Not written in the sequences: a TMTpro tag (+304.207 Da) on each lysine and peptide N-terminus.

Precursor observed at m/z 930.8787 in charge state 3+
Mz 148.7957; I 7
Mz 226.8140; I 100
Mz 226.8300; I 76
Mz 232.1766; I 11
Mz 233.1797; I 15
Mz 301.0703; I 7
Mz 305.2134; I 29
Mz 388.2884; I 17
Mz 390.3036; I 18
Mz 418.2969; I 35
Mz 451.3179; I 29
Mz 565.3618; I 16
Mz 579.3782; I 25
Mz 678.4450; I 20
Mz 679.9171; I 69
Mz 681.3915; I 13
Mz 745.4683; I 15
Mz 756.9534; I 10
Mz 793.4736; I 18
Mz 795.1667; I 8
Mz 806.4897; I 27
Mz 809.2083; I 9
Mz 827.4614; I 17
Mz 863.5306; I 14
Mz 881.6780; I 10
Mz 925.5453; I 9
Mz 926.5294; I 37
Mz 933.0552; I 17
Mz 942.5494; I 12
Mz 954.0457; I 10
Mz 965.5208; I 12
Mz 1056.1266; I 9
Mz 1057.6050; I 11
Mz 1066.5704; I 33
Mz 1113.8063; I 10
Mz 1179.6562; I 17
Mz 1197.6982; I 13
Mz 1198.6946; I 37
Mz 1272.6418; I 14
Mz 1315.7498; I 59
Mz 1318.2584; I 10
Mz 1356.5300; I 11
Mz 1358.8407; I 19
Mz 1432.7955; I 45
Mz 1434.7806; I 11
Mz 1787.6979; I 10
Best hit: IFDFVKPGVITGDDVQK
Conf.: confident
Modified residues: only the fixed ones
Chemical formula: C111[13C]21H211N23[15N]6O35
Error: -0.2 ppm
Explained intensity: 49%
Cleavages seen: 14 of 16
Precursor neutral mass: 2789.614 Da
Residues whose order the peaks leave open: P7-G8, G12-D13
Peak labels:
679.9171 b6^2
1432.7955 y11
926.5294 b5
418.2969 b1
1066.5704 y7
451.3179 y1
305.2134 intact tag
806.4897 b9^2
579.3782 y2
678.4450 y3
1358.8407 b6
793.4736 y4
390.3036 a1
827.4614 b4
1179.6562 y8
933.0552 y12^2
565.3618 b2
965.5208 y6
756.9534 b8^2
1056.1266 y14^2

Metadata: Digestion was done with trypsin. Analysis was carried out on Orbitrap Fusion Lumos.